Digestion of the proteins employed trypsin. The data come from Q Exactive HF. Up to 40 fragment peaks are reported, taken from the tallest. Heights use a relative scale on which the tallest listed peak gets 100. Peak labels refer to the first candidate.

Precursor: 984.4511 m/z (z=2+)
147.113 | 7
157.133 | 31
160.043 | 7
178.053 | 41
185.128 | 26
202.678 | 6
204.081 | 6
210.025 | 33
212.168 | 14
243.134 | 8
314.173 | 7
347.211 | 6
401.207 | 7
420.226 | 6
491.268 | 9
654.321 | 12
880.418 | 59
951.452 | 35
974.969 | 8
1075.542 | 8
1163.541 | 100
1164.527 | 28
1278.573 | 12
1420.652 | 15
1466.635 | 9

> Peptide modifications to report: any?
Yes. To be listed: deamidation on N10 and carbamidomethylation on C16.

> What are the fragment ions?
147.113 y1+, 420.226 y3+, 491.268 y4+, 654.321 y5+, 880.418 y7+, 951.452 y8+, 1163.541 y10+, 1278.573 y11+, 1466.635 y13+, 185.128 b2+, 314.173 b3+, 401.207 b4+, 157.133 a2+, 243.134 int LE

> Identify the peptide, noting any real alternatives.
ALESTSTDPN(+0.98)APEYAC(+57.02)IK, probability 0.98

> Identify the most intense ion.
m/z 1163.541: y10+, the last 10 residues (PNAPEYACIK), charge 1+.

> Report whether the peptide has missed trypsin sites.
There are none.

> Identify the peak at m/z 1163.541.
The identity of the m/z 1163.541 peak is y10+: the last 10 residues (PNAPEYACIK), charge 1+.

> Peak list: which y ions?
y1, y3, y4, y5, y7, y8, y10, y11 and y13.